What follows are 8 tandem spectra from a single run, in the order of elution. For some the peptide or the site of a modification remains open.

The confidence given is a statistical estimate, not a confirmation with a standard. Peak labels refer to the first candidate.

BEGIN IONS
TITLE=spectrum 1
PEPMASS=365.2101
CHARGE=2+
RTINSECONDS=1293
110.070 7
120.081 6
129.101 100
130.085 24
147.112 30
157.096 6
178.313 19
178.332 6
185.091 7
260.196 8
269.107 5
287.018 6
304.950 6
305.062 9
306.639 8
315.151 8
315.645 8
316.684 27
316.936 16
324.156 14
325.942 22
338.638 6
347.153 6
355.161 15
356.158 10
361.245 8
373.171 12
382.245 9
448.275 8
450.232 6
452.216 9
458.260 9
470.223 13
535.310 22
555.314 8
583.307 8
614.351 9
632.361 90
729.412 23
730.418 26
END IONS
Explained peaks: [(129.101, "y1-18"), (130.085, "y1-17"), (147.112, "y1"), (260.196, "y2"), (316.684, "y6(2+)"), (361.245, "y3"), (373.171, "internal-PSST"), (448.275, "y4"), (452.216, "b5-18"), (470.223, "b5"), (535.310, "y5"), (555.314, "a6"), (583.307, "b6"), (614.351, "y6-18"), (632.361, "y6"), (729.412, "p")]
Ranking: {"PPSSTLK": "strong"}
Mass error: -1.7 ppm
Order taken from the database: none

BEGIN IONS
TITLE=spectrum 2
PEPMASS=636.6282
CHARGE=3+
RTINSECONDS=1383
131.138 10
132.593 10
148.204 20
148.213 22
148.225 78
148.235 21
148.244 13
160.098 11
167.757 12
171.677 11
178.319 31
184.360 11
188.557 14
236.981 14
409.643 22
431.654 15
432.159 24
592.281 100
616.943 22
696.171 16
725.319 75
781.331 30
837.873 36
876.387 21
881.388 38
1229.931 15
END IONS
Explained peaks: [(592.281, "y10(2+)"), (725.319, "b7"), (781.331, "b14(2+)"), (837.873, "b15(2+)"), (876.387, "y16(2+)"), (881.388, "b16(2+)")]
Ranking: {"RPPSGDDERDEYGSLSK": "strong"}
Mass error: -1.5 ppm
Order taken from the database: P2-D7, E8-S14

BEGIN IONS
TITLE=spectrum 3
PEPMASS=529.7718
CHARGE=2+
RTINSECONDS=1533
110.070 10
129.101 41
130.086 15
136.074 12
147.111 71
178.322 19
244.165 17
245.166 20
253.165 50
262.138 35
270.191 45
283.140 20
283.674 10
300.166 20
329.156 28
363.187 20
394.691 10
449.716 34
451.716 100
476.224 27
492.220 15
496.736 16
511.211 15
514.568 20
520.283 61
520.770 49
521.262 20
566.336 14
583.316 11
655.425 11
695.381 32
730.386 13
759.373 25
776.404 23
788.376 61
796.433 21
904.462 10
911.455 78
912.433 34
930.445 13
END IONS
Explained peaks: no ion series assigned
Ranking: unknown

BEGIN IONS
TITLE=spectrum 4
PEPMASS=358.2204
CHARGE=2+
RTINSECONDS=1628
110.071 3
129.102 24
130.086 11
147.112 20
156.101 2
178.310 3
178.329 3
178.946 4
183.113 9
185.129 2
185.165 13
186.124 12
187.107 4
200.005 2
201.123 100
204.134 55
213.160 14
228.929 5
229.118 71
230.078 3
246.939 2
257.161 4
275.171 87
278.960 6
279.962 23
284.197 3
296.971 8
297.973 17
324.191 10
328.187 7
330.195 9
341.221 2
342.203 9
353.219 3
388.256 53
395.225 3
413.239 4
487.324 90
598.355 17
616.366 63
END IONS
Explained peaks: [(129.102, "y1-18"), (130.086, "y1-17"), (147.112, "y1"), (185.129, "internal-LA"), (185.165, "internal-VL-28"), (186.124, "y2-18"), (187.107, "y2-17"), (201.123, "a2"), (204.134, "y2"), (213.160, "internal-VL"), (229.118, "b2"), (257.161, "y3-18"), (275.171, "y3"), (284.197, "internal-VLA"), (324.191, "internal-EVL-18"), (328.187, "b3"), (341.221, "internal-VLAG"), (342.203, "internal-EVL"), (388.256, "y4"), (413.239, "internal-EVLA"), (487.324, "y5"), (598.355, "y6-18"), (616.366, "y6")]
Ranking: {"VEVLAGK": "strong"}
Mass error: -1.9 ppm
Order taken from the database: none

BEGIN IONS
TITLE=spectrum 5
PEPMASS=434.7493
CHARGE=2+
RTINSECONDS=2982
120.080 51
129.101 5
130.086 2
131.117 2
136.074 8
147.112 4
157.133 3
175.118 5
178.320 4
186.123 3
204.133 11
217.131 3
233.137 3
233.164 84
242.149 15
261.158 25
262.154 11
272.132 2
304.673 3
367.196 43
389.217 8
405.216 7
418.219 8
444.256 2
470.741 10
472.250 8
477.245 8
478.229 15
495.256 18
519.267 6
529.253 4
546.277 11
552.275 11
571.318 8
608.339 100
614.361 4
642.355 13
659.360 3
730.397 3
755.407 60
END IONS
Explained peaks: [(120.080, "immonium F"), (129.101, "y1-18"), (130.086, "y1-17"), (136.074, "immonium Y"), (147.112, "y1"), (186.123, "y2-18"), (204.133, "y2"), (233.164, "a2"), (242.149, "internal-LQ"), (261.158, "b2"), (304.673, "y5(2+)"), (367.196, "y3"), (389.217, "internal-FLQ"), (477.245, "y4-18"), (478.229, "y4-17"), (495.256, "y4"), (608.339, "y5"), (755.407, "y6")]
Ranking: {"LFLQYGK": "strong"}
Mass error: -1.6 ppm
Order taken from the database: none

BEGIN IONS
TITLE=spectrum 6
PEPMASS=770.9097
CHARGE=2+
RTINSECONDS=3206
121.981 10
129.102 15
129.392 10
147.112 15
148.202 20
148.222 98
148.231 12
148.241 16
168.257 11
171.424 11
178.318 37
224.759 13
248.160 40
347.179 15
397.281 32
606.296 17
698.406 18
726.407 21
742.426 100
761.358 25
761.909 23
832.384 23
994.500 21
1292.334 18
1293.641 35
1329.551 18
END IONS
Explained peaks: no ion series assigned
Ranking: unassigned

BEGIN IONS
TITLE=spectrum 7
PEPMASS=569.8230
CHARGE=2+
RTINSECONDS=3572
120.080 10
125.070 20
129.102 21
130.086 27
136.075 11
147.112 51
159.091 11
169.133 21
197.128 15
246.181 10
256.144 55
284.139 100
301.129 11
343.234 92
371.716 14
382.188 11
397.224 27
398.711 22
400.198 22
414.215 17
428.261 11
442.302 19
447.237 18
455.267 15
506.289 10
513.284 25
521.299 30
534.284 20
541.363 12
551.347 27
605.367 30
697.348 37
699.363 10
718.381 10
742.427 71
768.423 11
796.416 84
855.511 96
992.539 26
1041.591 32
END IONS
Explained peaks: no ion series assigned
Ranking: unknown

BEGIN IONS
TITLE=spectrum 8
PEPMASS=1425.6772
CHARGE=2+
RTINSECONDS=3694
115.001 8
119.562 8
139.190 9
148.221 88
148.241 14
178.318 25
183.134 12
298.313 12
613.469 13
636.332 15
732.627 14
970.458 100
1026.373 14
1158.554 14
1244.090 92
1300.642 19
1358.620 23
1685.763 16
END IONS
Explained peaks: [(970.458, "y9"), (1158.554, "y11"), (1244.090, "y25(2+)"), (1300.642, "y26(2+)"), (1358.620, "y13"), (1685.763, "y16")]
Ranking: {"SYLPGYLSGGVAAQQAESTPPQSGAEER": "weak"}

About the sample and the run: Species in the dataset: Yarrowia lipolytica and Rhodotorula toruloides. Recorded for this sample: strain: IFO0880; material: cells; method: label-free data-dependent acquisition, Orbitrap Fusion Lumos. Proteins were proteolysed with trypsin. Fragmentation: HCD.